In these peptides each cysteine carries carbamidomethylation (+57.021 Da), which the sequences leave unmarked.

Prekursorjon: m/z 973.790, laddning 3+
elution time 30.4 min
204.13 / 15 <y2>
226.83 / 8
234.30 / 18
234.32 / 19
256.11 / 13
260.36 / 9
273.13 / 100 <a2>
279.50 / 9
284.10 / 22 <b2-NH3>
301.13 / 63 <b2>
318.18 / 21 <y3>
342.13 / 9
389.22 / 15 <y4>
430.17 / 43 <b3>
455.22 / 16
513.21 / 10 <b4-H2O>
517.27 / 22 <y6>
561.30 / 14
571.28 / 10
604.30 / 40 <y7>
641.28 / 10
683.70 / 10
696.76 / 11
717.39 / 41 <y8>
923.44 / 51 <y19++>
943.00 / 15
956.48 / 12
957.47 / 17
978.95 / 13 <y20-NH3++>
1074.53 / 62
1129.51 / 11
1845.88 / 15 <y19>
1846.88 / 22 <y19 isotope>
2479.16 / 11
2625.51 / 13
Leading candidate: NWETEITAQPDGGKTENCAVLSGAANGK selected as M+1 (85%); alternatively none of these (15%)
PTMs: only the fixed ones | Chemical formula: C121H192N36O46S | Share of listed intensity explained: 62% | Bonds covered: 9 of 27 | Organism: Homo sapiens

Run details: The sample comes from Homo sapiens. Recorded for this sample: material: lung tissue; clinical group: adjacent non-tumor lung; method: label-free LC-MS/MS, Q Exactive, basic reversed-phase fractionation; fraction: bRPLC fraction 11. Digestion protease: trypsin. The peptide ions were fragmented by HCD.